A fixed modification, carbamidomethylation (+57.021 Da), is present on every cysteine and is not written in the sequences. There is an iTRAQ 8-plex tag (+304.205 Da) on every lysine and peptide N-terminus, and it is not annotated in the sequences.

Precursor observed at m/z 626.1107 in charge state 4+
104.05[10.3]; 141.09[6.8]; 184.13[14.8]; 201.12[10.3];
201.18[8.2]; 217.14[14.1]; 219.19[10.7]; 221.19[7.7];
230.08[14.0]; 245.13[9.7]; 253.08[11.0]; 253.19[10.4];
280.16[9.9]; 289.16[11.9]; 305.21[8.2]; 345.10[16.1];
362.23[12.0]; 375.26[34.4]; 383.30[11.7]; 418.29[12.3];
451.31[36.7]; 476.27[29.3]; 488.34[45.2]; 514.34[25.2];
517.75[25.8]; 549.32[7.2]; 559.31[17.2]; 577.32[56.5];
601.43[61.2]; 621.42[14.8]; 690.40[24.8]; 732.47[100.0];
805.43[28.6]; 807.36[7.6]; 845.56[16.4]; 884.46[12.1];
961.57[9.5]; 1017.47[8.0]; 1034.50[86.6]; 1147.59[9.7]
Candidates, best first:
  IMAELVPHAGSIEDIGLK | very likely
Chemical formula: C98[13C]14H189N27[15N]2O32S
Calculated monoisotopic mass: 2500.4185 Da
Explained intensity: 11%
Backbone bonds with an ion: 5 of 17
Protein's organism: Penaeus vannamei
Interpreted peaks:
104.05[10.3] = immonium M; 141.09[6.8] = none; 184.13[14.8] = none; 201.12[10.3] = none;
201.18[8.2] = none; 217.14[14.1] = none; 219.19[10.7] = none; 221.19[7.7] = none;
230.08[14.0] = none; 245.13[9.7] = none; 253.08[11.0] = none; 253.19[10.4] = none;
280.16[9.9] = none; 289.16[11.9] = none; 305.21[8.2] = none; 345.10[16.1] = none;
362.23[12.0] = none; 375.26[34.4] = none; 383.30[11.7] = none; 418.29[12.3] = b1;
451.31[36.7] = y1; 476.27[29.3] = none; 488.34[45.2] = none; 514.34[25.2] = none;
517.75[25.8] = none; 549.32[7.2] = none; 559.31[17.2] = none; 577.32[56.5] = none;
601.43[61.2] = none; 621.42[14.8] = y3; 690.40[24.8] = none; 732.47[100.0] = none;
805.43[28.6] = none; 807.36[7.6] = none; 845.56[16.4] = none; 884.46[12.1] = b14^2;
961.57[9.5] = b6; 1017.47[8.0] = none; 1034.50[86.6] = none; 1147.59[9.7] = none

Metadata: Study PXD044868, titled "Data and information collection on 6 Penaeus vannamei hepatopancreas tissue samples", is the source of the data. organism=Penaeus vannamei. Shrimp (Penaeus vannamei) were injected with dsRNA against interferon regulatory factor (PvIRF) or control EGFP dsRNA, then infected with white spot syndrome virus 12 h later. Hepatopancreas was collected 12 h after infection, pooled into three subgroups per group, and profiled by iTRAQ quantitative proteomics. Sample details: material: hepatopancreas; treatment: white spot syndrome virus infection; time: 12 h post infection. Digestion of the proteins employed trypsin. Acquisition was done on Q Exactive HF.